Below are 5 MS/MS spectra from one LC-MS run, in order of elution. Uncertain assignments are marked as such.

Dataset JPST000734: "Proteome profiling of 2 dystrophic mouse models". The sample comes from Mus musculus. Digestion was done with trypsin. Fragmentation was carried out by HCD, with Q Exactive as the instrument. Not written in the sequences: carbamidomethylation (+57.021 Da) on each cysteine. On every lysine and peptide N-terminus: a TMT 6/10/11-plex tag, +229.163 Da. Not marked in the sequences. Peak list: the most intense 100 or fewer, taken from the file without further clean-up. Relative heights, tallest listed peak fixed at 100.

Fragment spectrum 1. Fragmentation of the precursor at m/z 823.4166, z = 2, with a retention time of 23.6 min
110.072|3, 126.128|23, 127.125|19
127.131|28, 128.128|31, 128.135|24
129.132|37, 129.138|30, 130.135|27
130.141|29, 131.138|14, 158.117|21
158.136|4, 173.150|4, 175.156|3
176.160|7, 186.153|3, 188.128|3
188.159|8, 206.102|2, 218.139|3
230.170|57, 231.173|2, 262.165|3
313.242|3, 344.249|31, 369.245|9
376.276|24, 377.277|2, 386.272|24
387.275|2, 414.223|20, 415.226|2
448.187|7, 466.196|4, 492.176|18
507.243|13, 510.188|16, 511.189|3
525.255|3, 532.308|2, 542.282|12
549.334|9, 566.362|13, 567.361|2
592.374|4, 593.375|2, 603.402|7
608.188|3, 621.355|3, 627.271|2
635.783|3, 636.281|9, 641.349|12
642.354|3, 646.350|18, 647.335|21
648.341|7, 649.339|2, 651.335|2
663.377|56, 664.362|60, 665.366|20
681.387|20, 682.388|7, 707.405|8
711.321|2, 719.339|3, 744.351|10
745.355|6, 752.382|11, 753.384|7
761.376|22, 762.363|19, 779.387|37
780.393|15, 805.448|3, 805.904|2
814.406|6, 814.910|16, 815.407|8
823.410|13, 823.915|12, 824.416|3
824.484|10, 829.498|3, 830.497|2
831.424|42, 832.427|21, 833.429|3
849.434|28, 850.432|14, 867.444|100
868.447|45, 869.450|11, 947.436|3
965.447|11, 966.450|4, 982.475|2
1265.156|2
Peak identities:
126.128,reporter
127.125,reporter
127.131,reporter
128.128,reporter
128.135,reporter
129.132,reporter
129.138,reporter
130.135,reporter
130.141,reporter
131.138,reporter
230.170,cleaved tag
231.173,cleaved tag isotope
376.276,y1
377.277,y1 isotope
386.272,b1
387.275,b1 isotope
492.176,internal PE(+37.95)VQ
532.308,b2-17
549.334,b2
603.402,y3
627.271,b8-17^2+
635.783,b8^2+
646.350,b3-18
647.335,b3-17
648.341,b3-17 isotope
649.339,b3-17 2nd isotope
664.362,b3
665.366,b3 isotope
752.382,y4-18
753.384,y4-18 isotope
761.376,b4-18
762.363,b4-17
779.387,b4
780.393,b4 isotope
814.406,prec-18^2+
814.910,prec-17^2+
815.407,prec-17^2+ isotope
849.434,y5-18
850.432,y5-18 isotope
867.444,y5
868.447,y5 isotope
869.450,y5 2nd isotope
965.447,y6-17
966.450,y6-17 isotope
982.475,y6
Matches:
* RYDDPEVQK with a calcium ion in place of two protons (+37.947 Da) (unlocalised), probability 90%

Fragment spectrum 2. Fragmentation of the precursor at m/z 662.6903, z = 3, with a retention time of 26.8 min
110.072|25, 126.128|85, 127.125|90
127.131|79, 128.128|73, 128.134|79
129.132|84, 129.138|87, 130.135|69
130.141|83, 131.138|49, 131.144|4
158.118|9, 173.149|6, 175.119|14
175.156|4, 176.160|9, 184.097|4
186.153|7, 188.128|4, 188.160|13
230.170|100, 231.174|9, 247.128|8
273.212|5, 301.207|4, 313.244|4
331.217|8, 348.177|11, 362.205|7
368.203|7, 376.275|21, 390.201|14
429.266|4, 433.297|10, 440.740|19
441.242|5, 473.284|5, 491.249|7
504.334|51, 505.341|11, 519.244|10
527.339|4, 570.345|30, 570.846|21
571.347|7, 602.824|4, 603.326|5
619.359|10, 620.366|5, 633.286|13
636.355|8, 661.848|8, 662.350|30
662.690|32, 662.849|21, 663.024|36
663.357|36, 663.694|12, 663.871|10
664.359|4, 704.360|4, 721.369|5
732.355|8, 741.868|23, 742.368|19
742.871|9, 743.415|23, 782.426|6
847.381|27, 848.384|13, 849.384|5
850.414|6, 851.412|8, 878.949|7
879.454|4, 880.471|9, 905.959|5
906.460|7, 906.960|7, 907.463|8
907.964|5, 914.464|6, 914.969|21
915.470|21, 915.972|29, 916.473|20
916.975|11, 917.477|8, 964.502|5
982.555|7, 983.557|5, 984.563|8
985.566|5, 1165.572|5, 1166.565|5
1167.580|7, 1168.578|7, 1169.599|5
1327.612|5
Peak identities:
126.128,reporter
127.125,reporter
127.131,reporter
128.128,reporter
128.134,reporter
129.132,reporter
129.138,reporter
130.135,reporter
130.141,reporter
131.138,reporter
131.144,reporter
230.170,cleaved tag
231.174,cleaved tag isotope
362.205,a1
376.275,y1
390.201,b1
433.297,y2
491.249,a2
504.334,y3
505.341,y3 isotope
519.244,b2
570.345,y6^2+
570.846,y6^2+ isotope
571.347,y6^2+ 2nd isotope
602.824,b6^2+
603.326,b6^2+ isotope
619.359,y4
620.366,y4 isotope
633.286,b3
636.355,internal N(+0.98)KY
662.690,prec^3+
663.024,prec^3+ isotope
663.357,prec^3+ 2nd isotope
663.694,prec^3+ 3rd isotope
704.360,a4
732.355,b4
741.868,b8^2+
742.368,b8^2+ isotope
742.871,b8^2+ 2nd isotope
782.426,y5
847.381,b5
848.384,b5 isotope
849.384,b5 2nd isotope
Matches:
* CENVN(+0.98)KYDAGK, probability 99%

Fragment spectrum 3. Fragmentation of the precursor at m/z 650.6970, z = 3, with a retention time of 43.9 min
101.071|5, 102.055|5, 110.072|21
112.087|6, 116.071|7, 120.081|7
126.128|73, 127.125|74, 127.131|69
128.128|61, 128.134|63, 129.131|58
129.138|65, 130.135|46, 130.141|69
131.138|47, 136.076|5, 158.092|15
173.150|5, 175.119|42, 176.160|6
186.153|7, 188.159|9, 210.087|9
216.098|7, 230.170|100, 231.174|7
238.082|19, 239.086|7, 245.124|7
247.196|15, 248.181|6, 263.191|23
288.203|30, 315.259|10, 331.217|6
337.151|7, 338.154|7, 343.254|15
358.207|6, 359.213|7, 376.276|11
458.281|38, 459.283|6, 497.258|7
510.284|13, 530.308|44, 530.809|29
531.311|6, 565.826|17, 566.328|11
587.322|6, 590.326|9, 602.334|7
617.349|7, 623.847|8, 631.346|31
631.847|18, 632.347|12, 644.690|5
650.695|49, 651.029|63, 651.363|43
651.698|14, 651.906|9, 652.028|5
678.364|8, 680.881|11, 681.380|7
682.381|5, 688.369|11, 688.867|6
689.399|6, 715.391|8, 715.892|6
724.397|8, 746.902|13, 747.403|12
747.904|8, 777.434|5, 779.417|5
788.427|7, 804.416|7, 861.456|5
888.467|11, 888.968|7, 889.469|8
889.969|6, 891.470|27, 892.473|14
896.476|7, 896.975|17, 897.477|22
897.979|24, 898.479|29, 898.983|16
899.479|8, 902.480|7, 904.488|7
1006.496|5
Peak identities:
101.071,immonium Q
102.055,immonium E
112.087,immonium R-17
126.128,reporter
127.125,reporter
127.131,reporter
128.128,reporter
128.134,reporter
129.131,reporter
129.138,reporter
130.135,reporter
130.141,reporter
131.138,reporter
158.092,y1-17
175.119,y1
216.098,internal SQ
230.170,cleaved tag
231.174,cleaved tag isotope
245.124,y2-17
315.259,a1
343.254,b1
358.207,y3-17
458.281,b2
459.283,b2 isotope
530.308,b5^2+
530.809,b5^2+ isotope
531.311,b5^2+ 2nd isotope
565.826,b6^2+
566.328,b6^2+ isotope
587.322,b3
590.326,y5
602.334,internal DEK
631.346,b7^2+
631.847,b7^2+ isotope
632.347,b7^2+ 2nd isotope
644.690,prec-18^3+
650.695,prec^3+
651.029,prec^3+ isotope
651.363,prec^3+ 2nd isotope
651.698,prec^3+ 3rd isotope
680.881,b8^2+
681.380,b8^2+ isotope
689.399,y6
715.391,b9-18^2+
715.892,b9-18^2+ isotope
724.397,b9^2+
746.902,y11^2+
747.403,y11^2+ isotope
747.904,y11^2+ 2nd isotope
779.417,b10-18^2+
788.427,b10^2+
804.416,y12^2+
891.470,y8
892.473,y8 isotope
1006.496,y9
Matches:
* LDEKDAMVSQLSR, probability 99%

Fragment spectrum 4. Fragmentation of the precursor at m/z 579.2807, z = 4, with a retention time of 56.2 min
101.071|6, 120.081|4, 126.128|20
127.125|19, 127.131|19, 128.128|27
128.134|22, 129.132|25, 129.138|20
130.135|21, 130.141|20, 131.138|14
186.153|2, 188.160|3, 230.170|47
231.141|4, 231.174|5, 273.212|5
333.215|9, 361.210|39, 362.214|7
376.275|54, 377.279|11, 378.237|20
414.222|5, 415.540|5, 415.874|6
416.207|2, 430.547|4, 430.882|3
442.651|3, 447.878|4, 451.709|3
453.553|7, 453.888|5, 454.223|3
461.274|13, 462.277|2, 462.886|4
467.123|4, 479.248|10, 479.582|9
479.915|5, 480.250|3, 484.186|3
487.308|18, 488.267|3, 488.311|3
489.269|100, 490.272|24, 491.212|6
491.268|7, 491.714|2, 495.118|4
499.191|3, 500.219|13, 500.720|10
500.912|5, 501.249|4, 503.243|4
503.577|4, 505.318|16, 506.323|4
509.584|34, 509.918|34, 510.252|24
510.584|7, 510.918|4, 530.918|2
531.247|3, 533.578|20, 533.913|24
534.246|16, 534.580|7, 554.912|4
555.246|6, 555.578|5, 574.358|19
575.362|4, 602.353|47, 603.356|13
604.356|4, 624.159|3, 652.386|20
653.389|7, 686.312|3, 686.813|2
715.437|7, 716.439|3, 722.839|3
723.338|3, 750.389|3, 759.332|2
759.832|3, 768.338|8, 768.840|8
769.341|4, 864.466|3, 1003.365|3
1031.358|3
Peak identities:
101.071,immonium Q
120.081,immonium F
126.128,reporter
127.125,reporter
127.131,reporter
128.128,reporter
128.134,reporter
129.132,reporter
129.138,reporter
130.135,reporter
130.141,reporter
131.138,reporter
230.170,cleaved tag
231.174,cleaved tag isotope
333.215,a1
361.210,b1
362.214,b1 isotope
376.275,y1
377.279,y1 isotope
451.709,y5^2+
461.274,a2
462.277,a2 isotope
487.308,y2-18
488.311,y2-18 isotope
489.269,b2
490.272,b2 isotope
500.219,y6-17^2+
500.720,y6-17^2+ isotope
505.318,y2
506.323,y2 isotope
574.358,a3
575.362,a3 isotope
602.353,b3
603.356,b3 isotope
604.356,b3 2nd isotope
652.386,y3
653.389,y3 isotope
715.437,b4
716.439,b4 isotope
Matches:
* MQLIM(+15.99)LCYNPDFEK, carrying a calcium ion in place of two protons (+37.947 Da) at an undetermined site, probability 90%

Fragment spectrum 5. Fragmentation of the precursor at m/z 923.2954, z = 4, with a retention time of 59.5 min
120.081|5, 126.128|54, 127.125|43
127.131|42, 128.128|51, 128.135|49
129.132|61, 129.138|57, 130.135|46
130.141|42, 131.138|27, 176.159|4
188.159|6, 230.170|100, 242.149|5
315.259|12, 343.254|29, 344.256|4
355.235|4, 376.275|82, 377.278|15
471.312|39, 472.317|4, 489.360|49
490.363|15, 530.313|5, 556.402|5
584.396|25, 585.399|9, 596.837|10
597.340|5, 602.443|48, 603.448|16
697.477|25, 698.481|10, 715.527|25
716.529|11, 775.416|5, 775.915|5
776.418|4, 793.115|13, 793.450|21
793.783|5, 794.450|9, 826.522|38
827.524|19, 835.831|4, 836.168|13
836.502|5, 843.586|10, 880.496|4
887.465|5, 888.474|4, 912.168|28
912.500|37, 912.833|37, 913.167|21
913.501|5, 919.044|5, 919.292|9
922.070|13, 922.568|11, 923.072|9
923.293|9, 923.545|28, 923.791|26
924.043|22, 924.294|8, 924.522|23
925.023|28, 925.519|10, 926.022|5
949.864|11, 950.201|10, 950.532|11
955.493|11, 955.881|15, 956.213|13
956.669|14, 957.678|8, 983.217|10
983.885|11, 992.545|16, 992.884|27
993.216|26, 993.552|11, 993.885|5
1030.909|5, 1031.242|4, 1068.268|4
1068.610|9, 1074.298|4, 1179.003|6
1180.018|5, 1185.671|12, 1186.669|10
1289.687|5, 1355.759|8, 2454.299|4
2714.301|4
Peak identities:
120.081,immonium F
126.128,reporter
127.125,reporter
127.131,reporter
128.128,reporter
128.135,reporter
129.132,reporter
129.138,reporter
130.135,reporter
130.141,reporter
131.138,reporter
230.170,cleaved tag
242.149,internal QL
315.259,a1
343.254,b1
344.256,b1 isotope
355.235,internal QLL
376.275,y1
377.278,y1 isotope
471.312,b2
472.317,b2 isotope
489.360,y2
490.363,y2 isotope
530.313,internal DGK
556.402,a3
584.396,b3
585.399,b3 isotope
602.443,y3
603.448,y3 isotope
697.477,b4
698.481,b4 isotope
715.527,y4
716.529,y4 isotope
793.115,b14^3+
793.450,b14^3+ isotope
793.783,b14^3+ 2nd isotope
826.522,b5
827.524,b5 isotope
835.831,y15^3+
843.586,y5
912.168,b17^3+
912.500,b17^3+ isotope
912.833,b17^3+ 2nd isotope
913.167,b17^3+ 3rd isotope
919.044,prec-17^4+
919.292,prec-17^4+ isotope
923.293,prec^4+
923.545,prec^4+ isotope
923.791,prec^4+ 2nd isotope
924.043,prec^4+ 3rd isotope
949.864,b18^3+
950.201,b18^3+ isotope
950.532,b18^3+ 2nd isotope
956.669,y6
957.678,y6 isotope
992.545,b19^3+
992.884,b19^3+ isotope
993.216,b19^3+ 2nd isotope
993.552,b19^3+ 3rd isotope
1185.671,b8
1186.669,b8 isotope
Matches:
* LQLLEPFDKW(+3.99)DGKDLEDLQILIK, probability 80%